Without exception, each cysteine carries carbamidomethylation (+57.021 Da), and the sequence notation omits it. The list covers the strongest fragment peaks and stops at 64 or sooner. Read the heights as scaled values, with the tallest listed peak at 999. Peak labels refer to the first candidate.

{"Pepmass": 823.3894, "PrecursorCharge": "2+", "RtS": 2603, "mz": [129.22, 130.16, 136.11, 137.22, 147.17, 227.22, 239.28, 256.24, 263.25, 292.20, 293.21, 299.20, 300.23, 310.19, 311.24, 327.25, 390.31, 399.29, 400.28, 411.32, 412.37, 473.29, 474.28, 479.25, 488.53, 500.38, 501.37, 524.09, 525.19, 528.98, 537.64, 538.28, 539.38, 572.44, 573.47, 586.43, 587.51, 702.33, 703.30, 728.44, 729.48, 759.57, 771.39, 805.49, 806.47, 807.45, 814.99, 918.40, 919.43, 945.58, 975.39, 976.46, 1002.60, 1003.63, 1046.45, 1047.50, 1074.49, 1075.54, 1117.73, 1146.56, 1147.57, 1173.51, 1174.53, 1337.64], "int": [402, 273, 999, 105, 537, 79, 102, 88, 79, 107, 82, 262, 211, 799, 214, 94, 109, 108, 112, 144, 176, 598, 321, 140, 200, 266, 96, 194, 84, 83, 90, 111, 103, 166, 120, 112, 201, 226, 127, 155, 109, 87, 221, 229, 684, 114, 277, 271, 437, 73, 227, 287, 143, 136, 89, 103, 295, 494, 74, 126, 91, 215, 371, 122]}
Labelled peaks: 147.17 (y_1) | 310.19 (y_2) | 473.29 (y_3) | 572.44 (y_4) | 728.44 (y_6) | 1146.56 (y_10) | 256.24 (b_2) | 500.38 (b_4) | 702.33 (b_6) | 918.40 (b_8) | 975.39 (b_9) | 1074.49 (b_10) | 1173.51 (b_11) | 129.22 (y_1-H2O) | 292.20 (y_2-H2O) | 239.28 (b_2-NH3) | 1046.45 (a_10) | 136.11 (imm(Y)) | 501.37 (b_4 13C) | 703.30 (b_6 13C) | 1147.57 (y_10 13C)
Candidates, best first:
1. VREDSDTDGVVYYK (0.99)
Modifications: none
Elemental formula: C71H108N18O27
Cleavages seen: 9 of 13
Observed mass: 1644.764 Da
Order not shown by the fragments: V1-R2, E3-D4, S5-D6, T7-D8

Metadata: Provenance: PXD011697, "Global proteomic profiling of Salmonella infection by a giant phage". The specimen is from Salmonella phage SPN3US. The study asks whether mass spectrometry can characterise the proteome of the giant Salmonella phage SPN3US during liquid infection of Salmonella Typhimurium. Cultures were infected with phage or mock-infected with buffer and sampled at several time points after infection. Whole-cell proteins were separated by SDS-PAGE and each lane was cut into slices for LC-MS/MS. Sample conditions: material: cells; medium: M9CA medium with glucose. Protease: trypsin. What were the spectra measured on? Orbitrap Fusion Lumos. Fragment masses are of low resolution, good to about 0.5 m/z.